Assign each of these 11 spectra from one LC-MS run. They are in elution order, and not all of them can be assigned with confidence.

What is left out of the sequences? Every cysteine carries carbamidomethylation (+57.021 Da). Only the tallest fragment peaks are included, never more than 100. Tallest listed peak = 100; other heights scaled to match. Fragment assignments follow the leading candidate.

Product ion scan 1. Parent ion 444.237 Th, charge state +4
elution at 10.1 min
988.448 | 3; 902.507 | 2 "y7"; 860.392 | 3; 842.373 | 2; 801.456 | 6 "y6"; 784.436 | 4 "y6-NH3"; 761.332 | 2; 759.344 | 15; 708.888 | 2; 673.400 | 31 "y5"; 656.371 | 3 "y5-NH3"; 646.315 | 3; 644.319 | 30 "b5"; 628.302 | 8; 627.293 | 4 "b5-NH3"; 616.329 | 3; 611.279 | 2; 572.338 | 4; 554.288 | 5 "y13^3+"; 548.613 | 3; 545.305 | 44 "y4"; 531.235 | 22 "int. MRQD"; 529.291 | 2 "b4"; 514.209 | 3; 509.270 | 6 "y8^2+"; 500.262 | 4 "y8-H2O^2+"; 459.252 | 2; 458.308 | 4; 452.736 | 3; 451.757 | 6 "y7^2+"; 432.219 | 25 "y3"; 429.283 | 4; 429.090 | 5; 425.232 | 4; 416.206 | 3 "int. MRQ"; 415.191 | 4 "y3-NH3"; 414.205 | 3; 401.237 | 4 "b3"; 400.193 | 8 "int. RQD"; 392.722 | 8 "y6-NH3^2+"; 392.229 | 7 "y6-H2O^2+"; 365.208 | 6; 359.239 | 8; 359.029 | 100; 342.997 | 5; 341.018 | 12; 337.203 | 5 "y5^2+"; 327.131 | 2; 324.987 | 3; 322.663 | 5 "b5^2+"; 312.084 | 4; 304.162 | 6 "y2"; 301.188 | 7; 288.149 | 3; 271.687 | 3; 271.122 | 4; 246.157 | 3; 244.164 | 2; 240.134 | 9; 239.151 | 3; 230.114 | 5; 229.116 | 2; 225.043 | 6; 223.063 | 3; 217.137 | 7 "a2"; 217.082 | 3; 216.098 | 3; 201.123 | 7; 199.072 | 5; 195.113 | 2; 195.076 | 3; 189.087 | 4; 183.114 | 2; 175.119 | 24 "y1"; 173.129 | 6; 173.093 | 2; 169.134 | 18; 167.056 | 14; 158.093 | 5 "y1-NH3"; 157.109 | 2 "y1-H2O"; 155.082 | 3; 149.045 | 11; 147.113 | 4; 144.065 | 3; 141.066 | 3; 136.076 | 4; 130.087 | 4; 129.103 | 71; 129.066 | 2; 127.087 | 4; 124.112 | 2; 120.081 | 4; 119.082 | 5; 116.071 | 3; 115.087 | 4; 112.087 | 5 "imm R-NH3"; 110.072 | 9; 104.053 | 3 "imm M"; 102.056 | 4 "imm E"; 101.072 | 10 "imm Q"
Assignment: LMRQDIDTQKIQER
Estimated probability: 99%

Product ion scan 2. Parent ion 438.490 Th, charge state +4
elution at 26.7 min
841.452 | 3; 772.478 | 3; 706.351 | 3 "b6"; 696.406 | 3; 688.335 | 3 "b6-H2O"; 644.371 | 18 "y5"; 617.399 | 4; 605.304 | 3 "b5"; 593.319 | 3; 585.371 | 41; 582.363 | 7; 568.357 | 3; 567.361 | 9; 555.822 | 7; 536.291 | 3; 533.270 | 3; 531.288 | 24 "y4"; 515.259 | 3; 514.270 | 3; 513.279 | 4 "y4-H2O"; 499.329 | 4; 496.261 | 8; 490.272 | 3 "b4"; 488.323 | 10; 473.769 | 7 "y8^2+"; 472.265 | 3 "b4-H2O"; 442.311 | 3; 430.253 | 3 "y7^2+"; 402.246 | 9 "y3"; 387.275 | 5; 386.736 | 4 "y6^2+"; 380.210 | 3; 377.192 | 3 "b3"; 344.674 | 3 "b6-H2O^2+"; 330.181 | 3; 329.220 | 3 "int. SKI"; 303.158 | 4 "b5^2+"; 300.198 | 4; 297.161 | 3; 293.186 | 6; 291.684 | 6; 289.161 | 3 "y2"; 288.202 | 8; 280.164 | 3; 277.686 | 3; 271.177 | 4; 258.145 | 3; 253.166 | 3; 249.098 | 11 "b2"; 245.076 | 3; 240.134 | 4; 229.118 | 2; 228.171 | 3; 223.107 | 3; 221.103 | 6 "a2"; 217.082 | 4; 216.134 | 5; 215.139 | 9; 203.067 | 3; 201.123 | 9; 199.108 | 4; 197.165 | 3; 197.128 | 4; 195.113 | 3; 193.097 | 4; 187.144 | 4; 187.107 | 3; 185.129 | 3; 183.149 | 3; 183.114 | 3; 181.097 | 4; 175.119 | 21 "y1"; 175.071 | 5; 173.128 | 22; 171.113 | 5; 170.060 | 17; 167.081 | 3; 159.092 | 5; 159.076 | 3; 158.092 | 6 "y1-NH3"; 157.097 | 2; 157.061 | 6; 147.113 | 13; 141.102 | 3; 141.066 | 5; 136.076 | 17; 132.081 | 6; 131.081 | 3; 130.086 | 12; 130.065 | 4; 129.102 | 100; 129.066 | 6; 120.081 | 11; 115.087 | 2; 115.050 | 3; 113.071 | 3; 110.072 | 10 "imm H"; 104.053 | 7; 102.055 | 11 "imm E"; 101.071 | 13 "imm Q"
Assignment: (-17.03)-QHKLDTVSSKIELNR
Estimated probability: 99%

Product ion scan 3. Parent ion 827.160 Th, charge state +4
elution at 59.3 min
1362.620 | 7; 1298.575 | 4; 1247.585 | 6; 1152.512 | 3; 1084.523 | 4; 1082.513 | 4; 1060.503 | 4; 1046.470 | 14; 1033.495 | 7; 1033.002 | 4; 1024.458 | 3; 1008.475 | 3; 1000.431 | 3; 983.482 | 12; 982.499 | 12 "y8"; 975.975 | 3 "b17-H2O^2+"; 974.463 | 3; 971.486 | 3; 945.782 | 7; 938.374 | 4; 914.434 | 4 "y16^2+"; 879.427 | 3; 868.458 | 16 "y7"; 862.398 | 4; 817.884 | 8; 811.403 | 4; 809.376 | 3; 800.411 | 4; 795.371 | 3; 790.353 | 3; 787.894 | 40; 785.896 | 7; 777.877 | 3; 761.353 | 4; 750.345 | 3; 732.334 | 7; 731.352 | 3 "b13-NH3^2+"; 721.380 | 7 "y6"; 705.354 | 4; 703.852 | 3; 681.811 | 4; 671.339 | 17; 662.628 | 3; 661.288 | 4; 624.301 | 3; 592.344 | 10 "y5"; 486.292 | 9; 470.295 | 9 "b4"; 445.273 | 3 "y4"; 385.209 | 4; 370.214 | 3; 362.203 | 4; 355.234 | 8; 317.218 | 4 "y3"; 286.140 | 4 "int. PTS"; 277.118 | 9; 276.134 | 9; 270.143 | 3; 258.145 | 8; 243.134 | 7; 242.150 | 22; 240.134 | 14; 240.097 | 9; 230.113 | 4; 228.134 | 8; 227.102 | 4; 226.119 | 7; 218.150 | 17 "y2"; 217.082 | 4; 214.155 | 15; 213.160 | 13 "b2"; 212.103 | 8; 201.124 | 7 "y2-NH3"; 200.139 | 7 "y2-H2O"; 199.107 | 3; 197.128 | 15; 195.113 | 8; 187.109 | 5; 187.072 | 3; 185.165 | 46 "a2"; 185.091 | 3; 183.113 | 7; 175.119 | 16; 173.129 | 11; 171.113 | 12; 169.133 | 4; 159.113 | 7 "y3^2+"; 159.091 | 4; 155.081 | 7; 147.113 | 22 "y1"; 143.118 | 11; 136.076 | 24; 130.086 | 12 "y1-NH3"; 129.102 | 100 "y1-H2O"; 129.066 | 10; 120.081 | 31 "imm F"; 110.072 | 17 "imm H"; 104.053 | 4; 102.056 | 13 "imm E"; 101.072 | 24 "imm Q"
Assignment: IVKEPTSHDN(+0.98)KDICKSDAGNLNFEFQVAK
Estimated probability: 45%
Runners-up: IVKEPTSHDNKDICKSDAGN(+0.98)LNFEFQVAK - 20%; IVKEPTSHDNKDICKSDAGNLNFEFQVAK selected as M+1 - 15%; IVKEPTSHDNKDICKSDAGNLN(+0.98)FEFQVAK - 10%

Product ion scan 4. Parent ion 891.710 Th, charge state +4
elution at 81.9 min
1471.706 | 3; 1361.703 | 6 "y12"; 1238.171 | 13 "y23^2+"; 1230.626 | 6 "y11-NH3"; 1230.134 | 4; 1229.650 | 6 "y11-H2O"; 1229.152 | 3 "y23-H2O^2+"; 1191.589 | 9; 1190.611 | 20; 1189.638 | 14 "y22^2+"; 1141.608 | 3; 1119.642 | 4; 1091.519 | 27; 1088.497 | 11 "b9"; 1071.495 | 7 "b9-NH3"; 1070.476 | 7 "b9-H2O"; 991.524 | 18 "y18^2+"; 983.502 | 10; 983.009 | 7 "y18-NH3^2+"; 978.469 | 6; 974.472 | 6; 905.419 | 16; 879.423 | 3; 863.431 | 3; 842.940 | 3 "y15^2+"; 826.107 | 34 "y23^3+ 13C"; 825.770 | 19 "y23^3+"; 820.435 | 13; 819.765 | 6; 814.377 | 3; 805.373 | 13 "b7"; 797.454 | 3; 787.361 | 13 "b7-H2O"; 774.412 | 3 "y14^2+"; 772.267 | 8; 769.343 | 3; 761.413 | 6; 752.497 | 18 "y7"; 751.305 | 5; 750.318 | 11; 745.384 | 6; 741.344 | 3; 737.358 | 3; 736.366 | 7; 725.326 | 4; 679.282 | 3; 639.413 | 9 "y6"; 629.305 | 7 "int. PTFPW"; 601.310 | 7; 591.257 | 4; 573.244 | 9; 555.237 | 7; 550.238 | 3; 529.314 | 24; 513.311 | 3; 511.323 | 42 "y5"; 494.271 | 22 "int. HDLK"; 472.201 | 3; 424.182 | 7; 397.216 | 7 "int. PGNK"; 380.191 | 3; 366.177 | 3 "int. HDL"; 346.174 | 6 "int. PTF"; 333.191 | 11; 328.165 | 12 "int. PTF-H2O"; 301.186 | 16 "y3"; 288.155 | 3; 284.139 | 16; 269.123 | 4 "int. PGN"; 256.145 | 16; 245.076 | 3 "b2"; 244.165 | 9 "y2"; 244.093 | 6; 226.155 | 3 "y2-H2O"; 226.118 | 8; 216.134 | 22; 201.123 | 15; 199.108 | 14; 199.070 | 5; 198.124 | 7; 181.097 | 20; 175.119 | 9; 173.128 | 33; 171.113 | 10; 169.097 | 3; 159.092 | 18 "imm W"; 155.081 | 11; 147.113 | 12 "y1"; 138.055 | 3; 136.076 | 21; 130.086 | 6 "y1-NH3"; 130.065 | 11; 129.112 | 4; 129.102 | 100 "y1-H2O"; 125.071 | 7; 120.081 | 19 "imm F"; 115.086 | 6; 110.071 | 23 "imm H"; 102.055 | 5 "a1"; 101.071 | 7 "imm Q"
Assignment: EDSKPTFPWPPGNKPSLHSVNQDHDLKPLGPK selected as M+1
Estimated probability: 90%
Probably mixed in: TVSSSEVSVCSEPVWK, charge 2, m/z 890.93; its peaks: 201.123 b2, 288.155 b3, 333.191 y2, 529.314 y4, 591.257 b6, 745.384 y6, 905.419 y7, 1091.519 y9

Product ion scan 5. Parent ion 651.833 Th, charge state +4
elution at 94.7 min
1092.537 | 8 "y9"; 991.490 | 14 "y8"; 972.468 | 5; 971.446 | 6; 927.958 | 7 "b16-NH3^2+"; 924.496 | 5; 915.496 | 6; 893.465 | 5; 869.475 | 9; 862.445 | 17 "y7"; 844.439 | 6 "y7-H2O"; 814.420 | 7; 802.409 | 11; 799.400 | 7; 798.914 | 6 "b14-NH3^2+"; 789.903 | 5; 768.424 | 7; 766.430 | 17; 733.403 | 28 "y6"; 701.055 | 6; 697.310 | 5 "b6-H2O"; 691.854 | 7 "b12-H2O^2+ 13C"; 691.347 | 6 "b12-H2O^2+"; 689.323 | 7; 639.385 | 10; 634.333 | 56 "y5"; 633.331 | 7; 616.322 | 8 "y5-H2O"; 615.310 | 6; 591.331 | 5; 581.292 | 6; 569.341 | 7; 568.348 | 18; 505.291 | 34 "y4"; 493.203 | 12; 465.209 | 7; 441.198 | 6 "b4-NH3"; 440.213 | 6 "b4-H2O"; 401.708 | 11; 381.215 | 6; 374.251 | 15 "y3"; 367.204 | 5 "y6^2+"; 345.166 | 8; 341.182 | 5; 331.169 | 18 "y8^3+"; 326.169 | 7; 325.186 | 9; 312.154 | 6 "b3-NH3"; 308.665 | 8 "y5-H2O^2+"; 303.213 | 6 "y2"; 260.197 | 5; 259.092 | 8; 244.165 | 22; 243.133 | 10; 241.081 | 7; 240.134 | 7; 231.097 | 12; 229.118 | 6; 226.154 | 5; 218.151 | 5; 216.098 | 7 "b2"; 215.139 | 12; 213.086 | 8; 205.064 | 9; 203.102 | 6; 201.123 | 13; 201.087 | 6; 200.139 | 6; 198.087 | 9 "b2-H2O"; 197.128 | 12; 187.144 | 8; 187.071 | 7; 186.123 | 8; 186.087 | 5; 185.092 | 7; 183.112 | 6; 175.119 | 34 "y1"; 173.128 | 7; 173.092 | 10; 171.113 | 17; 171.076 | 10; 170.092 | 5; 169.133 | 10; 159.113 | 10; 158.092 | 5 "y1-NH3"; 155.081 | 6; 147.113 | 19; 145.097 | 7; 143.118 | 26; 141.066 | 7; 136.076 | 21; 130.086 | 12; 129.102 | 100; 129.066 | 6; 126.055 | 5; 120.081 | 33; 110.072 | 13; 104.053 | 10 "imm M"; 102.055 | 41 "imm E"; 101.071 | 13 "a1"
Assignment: QSLEEQKKLEGELTEEVEMAKR
Estimated probability: 90%

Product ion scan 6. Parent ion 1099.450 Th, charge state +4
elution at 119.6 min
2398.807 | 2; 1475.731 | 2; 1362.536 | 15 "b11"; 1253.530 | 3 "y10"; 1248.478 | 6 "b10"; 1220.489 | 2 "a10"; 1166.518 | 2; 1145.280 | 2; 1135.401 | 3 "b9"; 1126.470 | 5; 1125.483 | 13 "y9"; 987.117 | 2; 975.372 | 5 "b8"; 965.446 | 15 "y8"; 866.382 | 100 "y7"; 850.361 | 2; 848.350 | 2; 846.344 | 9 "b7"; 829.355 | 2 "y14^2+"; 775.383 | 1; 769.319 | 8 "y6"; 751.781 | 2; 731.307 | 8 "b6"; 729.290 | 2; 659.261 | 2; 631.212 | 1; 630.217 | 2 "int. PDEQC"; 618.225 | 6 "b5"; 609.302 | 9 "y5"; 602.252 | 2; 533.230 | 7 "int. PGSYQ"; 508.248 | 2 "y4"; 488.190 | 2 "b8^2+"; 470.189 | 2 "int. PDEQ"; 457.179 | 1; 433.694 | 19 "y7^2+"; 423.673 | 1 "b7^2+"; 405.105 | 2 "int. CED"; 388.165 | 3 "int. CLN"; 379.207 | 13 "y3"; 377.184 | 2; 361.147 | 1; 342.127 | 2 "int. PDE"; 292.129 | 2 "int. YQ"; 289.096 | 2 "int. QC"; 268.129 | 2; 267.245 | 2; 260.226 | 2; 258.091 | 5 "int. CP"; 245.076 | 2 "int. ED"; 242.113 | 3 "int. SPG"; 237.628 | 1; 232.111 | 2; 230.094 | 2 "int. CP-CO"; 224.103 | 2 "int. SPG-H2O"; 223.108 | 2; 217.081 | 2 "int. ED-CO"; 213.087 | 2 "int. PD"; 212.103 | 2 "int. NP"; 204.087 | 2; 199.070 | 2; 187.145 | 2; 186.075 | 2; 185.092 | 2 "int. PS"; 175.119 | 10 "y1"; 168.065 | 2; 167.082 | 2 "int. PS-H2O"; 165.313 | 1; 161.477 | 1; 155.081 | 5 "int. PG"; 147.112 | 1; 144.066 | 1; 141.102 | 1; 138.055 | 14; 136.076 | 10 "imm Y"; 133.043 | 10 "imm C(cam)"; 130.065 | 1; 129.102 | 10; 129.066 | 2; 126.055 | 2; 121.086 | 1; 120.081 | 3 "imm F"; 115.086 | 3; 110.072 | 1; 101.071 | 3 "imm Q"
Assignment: GRCEDIDECLNPSTCPDEQCVNSPGSYQCVPCTEGFR selected as M+1
Estimated probability: 85%

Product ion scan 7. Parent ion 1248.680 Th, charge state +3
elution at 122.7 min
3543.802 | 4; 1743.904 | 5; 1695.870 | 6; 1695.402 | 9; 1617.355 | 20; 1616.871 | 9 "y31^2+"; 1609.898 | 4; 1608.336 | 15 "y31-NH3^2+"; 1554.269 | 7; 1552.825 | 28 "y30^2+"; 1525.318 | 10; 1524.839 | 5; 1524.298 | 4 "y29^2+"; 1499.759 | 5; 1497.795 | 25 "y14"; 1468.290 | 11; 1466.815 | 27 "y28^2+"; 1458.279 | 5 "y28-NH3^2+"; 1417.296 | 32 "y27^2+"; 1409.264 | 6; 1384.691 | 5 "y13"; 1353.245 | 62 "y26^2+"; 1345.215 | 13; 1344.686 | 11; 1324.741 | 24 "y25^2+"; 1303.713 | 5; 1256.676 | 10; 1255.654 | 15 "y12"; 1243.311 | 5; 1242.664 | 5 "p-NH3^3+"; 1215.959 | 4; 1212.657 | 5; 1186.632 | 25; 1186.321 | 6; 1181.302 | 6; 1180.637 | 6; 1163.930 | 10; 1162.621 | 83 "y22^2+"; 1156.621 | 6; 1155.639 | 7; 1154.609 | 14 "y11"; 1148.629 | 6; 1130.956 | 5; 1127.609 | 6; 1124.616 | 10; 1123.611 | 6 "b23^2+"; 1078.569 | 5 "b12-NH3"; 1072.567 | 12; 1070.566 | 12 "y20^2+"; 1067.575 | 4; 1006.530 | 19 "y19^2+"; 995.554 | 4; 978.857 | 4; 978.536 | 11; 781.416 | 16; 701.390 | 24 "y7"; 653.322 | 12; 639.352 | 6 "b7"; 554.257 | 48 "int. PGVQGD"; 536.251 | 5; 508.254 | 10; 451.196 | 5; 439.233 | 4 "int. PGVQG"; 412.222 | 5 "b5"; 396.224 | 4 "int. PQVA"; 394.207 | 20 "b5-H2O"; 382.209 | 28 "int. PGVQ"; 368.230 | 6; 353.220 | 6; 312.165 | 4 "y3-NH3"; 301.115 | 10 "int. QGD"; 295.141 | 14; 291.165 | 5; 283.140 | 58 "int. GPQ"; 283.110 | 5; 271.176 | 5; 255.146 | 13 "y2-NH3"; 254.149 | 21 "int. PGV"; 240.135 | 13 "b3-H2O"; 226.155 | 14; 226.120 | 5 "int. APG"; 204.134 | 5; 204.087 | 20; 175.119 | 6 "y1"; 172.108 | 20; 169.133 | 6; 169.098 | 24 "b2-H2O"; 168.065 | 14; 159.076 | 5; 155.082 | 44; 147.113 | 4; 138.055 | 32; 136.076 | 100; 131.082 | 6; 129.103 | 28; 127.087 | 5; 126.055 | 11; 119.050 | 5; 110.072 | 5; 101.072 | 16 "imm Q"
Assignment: VSAPGVQGDVKGPQVALKGSRVDIETPNLEGTLTGPR selected as M+1
Estimated probability: 90%

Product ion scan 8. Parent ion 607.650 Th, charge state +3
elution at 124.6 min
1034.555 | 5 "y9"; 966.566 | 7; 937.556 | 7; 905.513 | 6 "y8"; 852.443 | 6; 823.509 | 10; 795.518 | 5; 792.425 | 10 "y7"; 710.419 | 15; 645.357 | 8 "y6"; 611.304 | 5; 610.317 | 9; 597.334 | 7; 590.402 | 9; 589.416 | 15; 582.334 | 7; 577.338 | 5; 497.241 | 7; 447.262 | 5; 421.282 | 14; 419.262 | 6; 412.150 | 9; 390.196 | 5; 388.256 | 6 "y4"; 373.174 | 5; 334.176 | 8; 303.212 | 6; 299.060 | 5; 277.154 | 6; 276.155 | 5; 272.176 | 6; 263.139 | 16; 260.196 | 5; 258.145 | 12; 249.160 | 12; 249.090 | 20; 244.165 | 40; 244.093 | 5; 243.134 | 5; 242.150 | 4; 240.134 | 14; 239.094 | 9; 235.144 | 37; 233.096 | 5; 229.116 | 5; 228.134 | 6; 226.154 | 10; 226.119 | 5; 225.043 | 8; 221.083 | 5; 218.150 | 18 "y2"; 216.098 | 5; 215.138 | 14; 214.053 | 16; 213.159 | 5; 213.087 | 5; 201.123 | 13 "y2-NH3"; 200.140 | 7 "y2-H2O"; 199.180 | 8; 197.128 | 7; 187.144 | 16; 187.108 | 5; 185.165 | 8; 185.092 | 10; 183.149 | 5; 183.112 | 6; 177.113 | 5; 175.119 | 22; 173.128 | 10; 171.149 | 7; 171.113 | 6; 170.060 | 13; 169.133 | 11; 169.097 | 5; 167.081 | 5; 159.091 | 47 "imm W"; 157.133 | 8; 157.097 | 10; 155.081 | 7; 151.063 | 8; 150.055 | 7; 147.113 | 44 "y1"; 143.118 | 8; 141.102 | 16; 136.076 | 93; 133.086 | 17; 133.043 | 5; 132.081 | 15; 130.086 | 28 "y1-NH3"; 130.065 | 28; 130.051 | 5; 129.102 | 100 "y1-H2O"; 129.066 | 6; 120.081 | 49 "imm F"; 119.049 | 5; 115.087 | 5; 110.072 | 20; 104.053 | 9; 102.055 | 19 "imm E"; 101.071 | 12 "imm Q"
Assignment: WTIEEKELFEQGLAK
Estimated probability: 99%

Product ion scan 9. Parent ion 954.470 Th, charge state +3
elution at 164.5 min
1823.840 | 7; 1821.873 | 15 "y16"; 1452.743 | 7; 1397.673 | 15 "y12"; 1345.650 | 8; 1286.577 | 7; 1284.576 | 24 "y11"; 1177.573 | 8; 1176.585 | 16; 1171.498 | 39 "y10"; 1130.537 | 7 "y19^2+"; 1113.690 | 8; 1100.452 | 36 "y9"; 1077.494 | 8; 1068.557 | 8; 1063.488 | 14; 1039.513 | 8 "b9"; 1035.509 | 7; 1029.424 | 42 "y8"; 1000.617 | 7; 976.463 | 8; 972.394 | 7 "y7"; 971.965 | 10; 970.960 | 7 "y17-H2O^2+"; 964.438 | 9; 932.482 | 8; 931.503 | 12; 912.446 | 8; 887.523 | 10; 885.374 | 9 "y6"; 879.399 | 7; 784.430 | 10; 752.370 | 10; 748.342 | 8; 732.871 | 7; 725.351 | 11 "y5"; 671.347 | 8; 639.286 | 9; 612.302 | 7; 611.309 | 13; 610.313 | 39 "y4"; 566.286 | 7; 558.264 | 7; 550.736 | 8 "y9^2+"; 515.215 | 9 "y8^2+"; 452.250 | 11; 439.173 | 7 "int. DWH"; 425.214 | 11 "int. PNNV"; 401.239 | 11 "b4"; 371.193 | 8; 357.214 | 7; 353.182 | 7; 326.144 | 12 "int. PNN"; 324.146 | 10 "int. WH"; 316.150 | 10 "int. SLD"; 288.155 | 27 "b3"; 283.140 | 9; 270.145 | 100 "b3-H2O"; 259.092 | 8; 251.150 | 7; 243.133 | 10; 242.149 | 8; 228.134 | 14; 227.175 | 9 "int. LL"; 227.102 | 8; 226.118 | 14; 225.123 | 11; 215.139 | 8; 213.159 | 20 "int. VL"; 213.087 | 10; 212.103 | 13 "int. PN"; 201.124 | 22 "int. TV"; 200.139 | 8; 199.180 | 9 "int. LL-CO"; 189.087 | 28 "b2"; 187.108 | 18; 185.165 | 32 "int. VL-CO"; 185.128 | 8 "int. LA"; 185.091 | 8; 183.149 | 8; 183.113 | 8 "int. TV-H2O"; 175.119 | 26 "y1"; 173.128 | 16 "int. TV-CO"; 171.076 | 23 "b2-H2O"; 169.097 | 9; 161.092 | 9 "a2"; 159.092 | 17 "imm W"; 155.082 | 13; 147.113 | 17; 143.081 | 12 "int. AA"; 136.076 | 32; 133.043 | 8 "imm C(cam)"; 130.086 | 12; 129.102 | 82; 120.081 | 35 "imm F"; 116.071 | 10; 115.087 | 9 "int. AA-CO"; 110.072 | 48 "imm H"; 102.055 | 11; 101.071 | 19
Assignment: STVLSLDWHPNNVLLAAGSCDFKCR selected as M+1
Estimated probability: 90%

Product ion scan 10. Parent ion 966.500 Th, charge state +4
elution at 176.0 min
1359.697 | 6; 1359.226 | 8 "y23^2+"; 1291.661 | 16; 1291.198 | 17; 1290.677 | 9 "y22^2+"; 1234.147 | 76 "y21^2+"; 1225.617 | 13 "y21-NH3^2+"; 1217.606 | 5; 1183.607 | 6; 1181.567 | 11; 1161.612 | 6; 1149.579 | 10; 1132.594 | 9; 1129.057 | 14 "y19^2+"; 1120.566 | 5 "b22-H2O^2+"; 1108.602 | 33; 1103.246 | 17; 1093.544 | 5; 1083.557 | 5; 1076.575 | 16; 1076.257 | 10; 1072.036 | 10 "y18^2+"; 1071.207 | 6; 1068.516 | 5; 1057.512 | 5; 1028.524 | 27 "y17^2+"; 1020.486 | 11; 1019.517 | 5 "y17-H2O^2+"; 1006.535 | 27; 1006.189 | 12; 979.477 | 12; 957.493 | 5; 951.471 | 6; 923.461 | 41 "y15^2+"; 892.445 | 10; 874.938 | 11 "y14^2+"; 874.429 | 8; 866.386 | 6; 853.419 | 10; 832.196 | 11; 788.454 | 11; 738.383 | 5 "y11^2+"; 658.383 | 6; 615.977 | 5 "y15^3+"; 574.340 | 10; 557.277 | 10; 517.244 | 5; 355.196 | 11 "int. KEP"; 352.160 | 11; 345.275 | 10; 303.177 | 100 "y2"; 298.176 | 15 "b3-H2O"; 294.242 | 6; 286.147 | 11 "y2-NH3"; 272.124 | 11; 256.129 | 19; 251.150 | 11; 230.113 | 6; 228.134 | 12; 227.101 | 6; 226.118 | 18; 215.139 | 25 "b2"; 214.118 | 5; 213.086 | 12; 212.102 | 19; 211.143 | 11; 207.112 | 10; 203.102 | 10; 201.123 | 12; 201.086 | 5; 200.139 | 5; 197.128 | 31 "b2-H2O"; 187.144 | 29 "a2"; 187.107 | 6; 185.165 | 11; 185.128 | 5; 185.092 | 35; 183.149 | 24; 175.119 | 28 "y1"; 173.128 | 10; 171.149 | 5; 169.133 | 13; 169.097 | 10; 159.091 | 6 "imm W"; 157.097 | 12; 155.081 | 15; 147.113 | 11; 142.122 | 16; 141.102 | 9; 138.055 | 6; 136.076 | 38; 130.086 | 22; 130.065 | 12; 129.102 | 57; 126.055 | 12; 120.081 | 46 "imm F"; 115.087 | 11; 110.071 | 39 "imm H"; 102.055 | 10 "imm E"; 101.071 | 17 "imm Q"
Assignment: LTTTSGVQDELHLPLNSPLPGSELTKEPFRWDQR selected as M+1
Estimated probability: 90%

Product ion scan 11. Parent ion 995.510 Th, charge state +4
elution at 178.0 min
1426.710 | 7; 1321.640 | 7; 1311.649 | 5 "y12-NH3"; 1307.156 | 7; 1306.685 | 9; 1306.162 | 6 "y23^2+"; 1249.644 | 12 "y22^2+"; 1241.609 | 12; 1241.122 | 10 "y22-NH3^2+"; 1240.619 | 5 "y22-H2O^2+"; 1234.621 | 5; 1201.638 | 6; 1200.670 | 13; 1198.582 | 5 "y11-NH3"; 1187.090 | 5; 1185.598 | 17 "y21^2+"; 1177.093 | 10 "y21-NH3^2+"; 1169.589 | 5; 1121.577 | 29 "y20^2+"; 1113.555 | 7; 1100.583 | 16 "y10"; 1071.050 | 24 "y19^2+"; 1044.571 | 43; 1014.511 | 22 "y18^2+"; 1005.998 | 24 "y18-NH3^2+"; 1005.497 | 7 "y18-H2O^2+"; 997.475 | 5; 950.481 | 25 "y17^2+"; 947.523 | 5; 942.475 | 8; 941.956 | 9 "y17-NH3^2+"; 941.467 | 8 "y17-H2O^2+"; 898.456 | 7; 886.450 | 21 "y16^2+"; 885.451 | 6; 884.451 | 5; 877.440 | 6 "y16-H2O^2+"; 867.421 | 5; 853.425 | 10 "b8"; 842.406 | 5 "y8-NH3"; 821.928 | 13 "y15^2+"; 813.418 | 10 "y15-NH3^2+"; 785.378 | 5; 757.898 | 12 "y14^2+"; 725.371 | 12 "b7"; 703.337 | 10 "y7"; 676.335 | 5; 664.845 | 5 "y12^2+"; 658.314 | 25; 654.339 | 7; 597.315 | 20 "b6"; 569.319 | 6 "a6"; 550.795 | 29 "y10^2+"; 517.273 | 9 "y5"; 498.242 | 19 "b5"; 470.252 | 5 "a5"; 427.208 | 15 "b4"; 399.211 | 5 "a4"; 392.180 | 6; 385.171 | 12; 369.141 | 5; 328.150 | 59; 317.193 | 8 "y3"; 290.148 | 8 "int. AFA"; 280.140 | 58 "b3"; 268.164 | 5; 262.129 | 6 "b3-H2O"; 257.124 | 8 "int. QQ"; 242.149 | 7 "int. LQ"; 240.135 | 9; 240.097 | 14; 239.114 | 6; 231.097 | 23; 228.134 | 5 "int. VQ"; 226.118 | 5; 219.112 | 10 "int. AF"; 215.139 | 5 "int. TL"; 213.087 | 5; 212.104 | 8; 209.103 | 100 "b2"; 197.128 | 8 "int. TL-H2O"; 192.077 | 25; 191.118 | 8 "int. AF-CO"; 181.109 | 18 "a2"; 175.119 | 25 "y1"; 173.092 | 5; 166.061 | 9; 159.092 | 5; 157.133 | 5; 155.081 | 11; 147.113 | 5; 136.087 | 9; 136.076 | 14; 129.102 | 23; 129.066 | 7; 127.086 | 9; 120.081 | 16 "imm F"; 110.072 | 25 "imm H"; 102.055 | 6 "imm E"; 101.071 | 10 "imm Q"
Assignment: AHAFAVQQKEQELQQTLQQEQSVLDQLRGEAEAAR selected as M+1
Estimated probability: 90%

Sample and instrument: Species sampled: Homo sapiens. Sample details: material: peripheral blood mononuclear cells; treatment: inflammatory stimulation; extract: nuclear proteins; method: Q Exactive LC-MS/MS. Protein digestion was performed with trypsin. The fragmentation method was HCD.